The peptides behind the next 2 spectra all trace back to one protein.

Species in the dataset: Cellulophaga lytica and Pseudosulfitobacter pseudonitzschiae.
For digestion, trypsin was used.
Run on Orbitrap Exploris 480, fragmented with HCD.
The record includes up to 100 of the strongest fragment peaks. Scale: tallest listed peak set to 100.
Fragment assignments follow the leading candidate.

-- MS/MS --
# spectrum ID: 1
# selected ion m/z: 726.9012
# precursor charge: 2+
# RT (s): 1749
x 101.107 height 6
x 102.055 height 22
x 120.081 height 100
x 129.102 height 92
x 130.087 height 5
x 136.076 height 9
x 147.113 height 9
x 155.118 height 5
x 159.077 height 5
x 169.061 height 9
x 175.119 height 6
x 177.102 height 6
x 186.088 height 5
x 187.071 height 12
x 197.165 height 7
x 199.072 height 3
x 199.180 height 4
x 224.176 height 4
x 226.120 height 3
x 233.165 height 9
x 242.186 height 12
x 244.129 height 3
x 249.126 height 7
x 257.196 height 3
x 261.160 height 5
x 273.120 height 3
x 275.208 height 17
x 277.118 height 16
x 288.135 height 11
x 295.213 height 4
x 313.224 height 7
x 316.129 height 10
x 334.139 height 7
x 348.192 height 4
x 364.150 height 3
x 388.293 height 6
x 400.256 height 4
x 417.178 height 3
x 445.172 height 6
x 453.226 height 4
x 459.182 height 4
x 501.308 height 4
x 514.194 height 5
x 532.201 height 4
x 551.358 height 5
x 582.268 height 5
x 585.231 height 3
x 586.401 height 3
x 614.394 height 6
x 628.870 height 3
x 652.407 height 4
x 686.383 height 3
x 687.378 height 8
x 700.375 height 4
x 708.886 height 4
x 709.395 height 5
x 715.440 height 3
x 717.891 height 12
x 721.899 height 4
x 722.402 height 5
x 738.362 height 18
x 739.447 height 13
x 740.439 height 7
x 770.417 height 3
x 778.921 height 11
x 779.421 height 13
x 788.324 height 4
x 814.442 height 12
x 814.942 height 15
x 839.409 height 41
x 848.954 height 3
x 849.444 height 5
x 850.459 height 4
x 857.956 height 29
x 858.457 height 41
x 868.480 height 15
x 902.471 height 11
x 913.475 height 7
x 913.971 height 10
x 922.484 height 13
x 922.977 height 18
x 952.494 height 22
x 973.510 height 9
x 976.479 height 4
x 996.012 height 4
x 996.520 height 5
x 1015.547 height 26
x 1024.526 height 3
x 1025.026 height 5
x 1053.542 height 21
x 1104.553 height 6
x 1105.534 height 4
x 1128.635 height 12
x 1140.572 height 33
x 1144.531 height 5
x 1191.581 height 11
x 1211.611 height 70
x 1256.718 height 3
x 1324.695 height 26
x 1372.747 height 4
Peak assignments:
y1 +R 175.119
y3 +MF 453.226
y4 +E 582.268
y6 +GV 738.362
y7 +T 839.409
y8 +I 952.494
y9 +T 1053.542
y10 +S 1140.572
y11 +A 1211.611
y12 +L 1324.695
b2 +KL 242.186
b3 +A 313.224
b4 +S 400.256
b5 +T 501.308
b6 +I 614.394
b7 +T 715.440
b2-H2O 224.176
b3-H2O 295.213
a1 101.107
prec-H2O++ 717.891
int. GVEM 417.178
immonium E 102.055
immonium F 120.081
Likeliest peptide: KLASTITGVEMFR, probability 0.99

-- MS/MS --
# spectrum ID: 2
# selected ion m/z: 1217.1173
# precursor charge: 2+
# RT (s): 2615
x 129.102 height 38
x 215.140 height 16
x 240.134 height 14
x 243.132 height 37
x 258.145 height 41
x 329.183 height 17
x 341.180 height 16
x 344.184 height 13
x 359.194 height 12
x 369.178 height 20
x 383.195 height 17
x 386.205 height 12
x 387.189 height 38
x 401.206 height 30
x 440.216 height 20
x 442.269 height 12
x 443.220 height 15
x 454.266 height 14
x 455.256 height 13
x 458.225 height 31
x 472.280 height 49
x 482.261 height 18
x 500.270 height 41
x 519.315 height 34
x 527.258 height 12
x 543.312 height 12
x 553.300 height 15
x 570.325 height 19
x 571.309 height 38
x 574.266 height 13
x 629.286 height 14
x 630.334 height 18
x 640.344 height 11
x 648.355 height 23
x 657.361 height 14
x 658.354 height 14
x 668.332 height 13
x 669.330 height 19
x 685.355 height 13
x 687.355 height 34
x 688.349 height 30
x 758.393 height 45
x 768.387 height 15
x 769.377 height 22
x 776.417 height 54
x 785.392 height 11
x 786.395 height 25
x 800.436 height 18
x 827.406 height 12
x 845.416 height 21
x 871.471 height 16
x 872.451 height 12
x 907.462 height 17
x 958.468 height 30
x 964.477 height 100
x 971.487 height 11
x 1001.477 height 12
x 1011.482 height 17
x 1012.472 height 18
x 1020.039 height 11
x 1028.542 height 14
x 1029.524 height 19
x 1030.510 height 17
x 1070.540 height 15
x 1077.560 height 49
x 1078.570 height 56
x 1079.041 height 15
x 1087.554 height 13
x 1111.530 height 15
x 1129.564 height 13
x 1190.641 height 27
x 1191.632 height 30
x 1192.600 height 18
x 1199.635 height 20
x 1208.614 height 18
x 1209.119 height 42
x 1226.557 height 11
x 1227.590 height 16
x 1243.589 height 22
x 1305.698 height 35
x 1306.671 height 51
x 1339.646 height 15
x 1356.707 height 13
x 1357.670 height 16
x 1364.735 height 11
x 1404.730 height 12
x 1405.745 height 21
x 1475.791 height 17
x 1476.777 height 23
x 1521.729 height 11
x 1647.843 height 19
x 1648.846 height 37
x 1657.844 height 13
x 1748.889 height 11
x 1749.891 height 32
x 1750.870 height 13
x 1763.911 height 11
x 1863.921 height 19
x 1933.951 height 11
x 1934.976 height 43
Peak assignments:
y5 519.315
y6 +E 648.355
y8 +GA 776.417
y9 +M 907.462
y10 +G 964.477
y11 +I 1077.560
y12 +I 1190.641
y13 +D 1305.698
y14 +V 1404.730
y15 +A 1475.791
y17 +GD 1647.843
y18 +T 1748.889
y20 +AN 1933.951
b2 +IE 243.132
b3 +T 344.184
b4 +G 401.206
b5 +V 500.270
b6 +A 571.309
b7 +N 685.355
b8 +T 786.395
b13 1243.589
b22++ 1078.570
y6-H2O 630.334
y8-H2O 758.393
y20-H2O++ 958.468
y23-NH3++ 1087.554
b4-H2O 383.195
b5-H2O 482.261
b6-H2O 553.300
b7-NH3 668.332
b8-H2O 768.387
b8-NH3 769.377
b11-H2O 1011.482
b11-NH3 1012.472
b12-NH3 1111.530
b13-NH3 1226.557
b14-NH3 1339.646
a2 215.140
a5 472.280
a6 543.312
a7 657.361
prec-NH3++ 1208.614
int. EK-H2O 240.134
int. EK 258.145
int. AEK 329.183
int. VANT 386.205
int. ETGV 387.189
int. AEKL 442.269
prec-NH3++ M+1 1209.119
y17 M+1 1648.846
Likeliest peptide: IETGVANTGDAVDIIGMGAEKLAST, probability 0.99

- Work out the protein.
  Elongation factor Tu (tuf, F0RA37, Cellulophaga lytica).

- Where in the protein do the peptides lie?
  IETGVANTGDAVDIIGMGAEKLAST (232-256), KLASTITGVEMFR (252-264).

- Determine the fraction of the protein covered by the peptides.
  33 of 395 residues covered (8%).